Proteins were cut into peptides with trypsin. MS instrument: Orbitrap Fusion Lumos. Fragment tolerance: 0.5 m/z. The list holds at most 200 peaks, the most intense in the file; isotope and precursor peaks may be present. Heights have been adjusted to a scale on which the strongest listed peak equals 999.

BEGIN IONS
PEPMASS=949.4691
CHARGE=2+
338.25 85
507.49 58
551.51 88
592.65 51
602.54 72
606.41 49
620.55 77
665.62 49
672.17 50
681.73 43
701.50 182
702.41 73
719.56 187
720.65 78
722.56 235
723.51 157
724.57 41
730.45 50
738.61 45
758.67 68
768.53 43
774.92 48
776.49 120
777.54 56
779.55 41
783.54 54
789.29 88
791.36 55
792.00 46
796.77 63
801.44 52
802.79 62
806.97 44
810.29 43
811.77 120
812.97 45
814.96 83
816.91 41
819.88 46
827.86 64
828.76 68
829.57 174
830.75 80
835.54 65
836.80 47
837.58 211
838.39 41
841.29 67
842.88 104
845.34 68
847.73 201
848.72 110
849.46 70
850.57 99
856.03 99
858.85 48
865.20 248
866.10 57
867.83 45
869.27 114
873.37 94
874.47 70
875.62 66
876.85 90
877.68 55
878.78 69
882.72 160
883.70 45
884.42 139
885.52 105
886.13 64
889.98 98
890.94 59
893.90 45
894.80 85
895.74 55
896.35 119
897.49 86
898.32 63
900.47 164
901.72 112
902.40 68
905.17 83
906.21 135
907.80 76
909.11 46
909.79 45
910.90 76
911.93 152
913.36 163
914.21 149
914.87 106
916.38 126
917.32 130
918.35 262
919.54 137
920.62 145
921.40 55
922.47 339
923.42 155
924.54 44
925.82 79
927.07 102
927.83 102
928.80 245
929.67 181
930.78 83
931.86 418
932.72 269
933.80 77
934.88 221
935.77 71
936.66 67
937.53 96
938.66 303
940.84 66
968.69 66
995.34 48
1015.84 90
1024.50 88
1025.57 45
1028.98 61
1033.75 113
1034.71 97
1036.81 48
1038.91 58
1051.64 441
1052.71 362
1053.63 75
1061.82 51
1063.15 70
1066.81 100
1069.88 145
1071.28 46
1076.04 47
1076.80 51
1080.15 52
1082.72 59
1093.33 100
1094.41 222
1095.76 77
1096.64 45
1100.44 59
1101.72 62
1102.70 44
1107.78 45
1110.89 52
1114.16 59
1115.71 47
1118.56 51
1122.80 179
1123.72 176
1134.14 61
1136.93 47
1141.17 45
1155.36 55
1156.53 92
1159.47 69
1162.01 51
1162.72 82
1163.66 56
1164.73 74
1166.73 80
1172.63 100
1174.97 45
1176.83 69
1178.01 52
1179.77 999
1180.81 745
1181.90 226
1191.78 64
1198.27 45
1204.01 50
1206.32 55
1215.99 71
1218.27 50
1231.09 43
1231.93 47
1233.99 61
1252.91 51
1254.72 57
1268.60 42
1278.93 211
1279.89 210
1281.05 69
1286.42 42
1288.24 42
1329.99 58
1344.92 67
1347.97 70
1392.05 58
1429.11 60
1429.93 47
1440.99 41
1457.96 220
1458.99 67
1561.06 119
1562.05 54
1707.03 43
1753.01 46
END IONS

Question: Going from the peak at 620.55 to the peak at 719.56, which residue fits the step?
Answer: The spacing comes out at 99.01. That corresponds to valine (V), residue mass 99.07.

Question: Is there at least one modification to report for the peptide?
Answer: No, none to report.

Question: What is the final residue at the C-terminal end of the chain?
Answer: Arginine [R].

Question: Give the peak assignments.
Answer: 338.25: y2 +YR, 551.51: y4 +NV, 665.62: y5 +N, 722.56: y6 +G, 837.58: y7 +D, 1051.64: y9 +VD, 1122.80: y10 +A, 1179.77: y11 +G, 1278.93: y12 +V, 811.77: y15 2+ +TEL, 507.49: b4, 620.55: b5 +L, 719.56: b6 +V, 776.49: b7 +G, 847.73: b8 +A, 1061.82: b10 +VD, 1176.83: b11 +D, 1561.06: b15, 1162.72: y11-NH3, 602.54: b5-H2O, 701.50: b6-H2O, 758.67: b7-H2O, 829.57: b8-H2O, 928.80: b9-H2O, 1707.03: b16-NH3, 1033.75: a10 or y9-H2O, 702.41: b6-H2O isotope, 720.65: b6 isotope, 777.54: b7 isotope, 830.75: b8-H2O isotope, 838.39: y7 isotope, 848.72: b8 isotope, 929.67: b9-H2O isotope, 1052.71: y9 isotope, 1163.66: y11-NH3 isotope, 1178.01: b11 isotope, 1180.81: y11 isotope, 1279.89: y12 isotope, 1562.05: b15 isotope

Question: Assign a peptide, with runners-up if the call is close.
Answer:
1. YLTELVGAVDDGNNVYR, probability 99%